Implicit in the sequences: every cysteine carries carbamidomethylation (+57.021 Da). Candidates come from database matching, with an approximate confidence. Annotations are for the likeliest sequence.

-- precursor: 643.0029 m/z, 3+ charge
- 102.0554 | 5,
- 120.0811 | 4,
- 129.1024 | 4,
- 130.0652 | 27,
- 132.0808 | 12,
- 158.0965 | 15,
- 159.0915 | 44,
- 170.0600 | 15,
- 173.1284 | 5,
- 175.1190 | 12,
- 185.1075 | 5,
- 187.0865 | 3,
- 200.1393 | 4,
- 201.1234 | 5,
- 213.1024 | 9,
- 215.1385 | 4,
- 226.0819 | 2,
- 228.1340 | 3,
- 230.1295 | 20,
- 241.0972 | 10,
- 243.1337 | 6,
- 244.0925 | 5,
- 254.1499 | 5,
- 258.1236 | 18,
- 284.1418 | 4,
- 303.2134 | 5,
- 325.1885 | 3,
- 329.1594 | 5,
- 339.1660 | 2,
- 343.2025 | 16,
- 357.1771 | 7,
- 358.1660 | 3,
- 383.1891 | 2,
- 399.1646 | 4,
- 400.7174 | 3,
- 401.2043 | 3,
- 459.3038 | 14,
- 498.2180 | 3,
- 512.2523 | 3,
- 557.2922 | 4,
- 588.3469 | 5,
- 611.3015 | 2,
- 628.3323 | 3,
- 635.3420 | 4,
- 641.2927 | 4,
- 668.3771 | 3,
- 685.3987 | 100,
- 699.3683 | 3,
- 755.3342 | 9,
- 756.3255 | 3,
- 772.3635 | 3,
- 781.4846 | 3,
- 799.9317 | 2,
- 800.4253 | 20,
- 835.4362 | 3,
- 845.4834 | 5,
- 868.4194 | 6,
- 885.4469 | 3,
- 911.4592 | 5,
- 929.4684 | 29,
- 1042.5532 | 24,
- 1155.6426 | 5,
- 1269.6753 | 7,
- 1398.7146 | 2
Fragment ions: y1 +R = 175.1190 | y2 +K = 303.2134 | y4 +GV = 459.3038 | y5 +E = 588.3469 | y6 +P = 685.3987 | y6^2 = 343.2025 | y7 +D = 800.4253 | y7^2 = 400.7174 | y8 +E = 929.4684 | y9 +L = 1042.5532 | y10 +L = 1155.6426 | y11 +N = 1269.6753 | y11^2 = 635.3420 | y12 +E = 1398.7146 | y15^2 +ASL = 835.4362 | y15^3 = 557.2922 | b2 +WA = 258.1236 | b3 +A = 329.1594 | b7 = 772.3635 | b8 +L = 885.4469 | y6-17 = 668.3771 | y8-18 = 911.4592 | b7-17 = 755.3342 | b8-17 = 868.4194 | a2 = 230.1295 | internal SL-28 = 173.1284 | internal NL-28 = 200.1393 | internal SL = 201.1234 | internal LE-28 = 215.1385 | internal EN-18 = 226.0819 | internal NL = 228.1340 | internal LE = 243.1337 | internal EN = 244.0925 | internal LEN-18 = 339.1660 | internal LEN = 357.1771 | internal PEGV = 383.1891 | internal ASLE = 401.2043 | immonium E = 102.0554 | immonium W = 159.0915
Candidate: WAASLENLLEDPEGVKR
Confidence: 99%
Modified residues: none; Chemical formula: C85H135N23O28; Monoisotopic mass: 1925.9847 Da; Error: +1.1 ppm; Intensity explained: 73%; Bonds covered: 13 of 16; Protein: Regulator of G-protein signaling 10 (RGS10, O43665); Protein positions: 38-54; Species: Homo sapiens

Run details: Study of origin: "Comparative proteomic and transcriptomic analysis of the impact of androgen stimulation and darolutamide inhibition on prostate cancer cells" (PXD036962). Sample source (organism): Homo sapiens. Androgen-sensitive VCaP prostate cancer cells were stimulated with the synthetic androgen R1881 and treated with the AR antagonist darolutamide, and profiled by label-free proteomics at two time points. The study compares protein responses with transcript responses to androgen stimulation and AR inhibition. Recorded for this sample: strain: VCaP; material: prostate cancer cell line. Proteins were proteolysed with trypsin. The fragmentation method was HCD, and the measurements were made on Q Exactive Plus.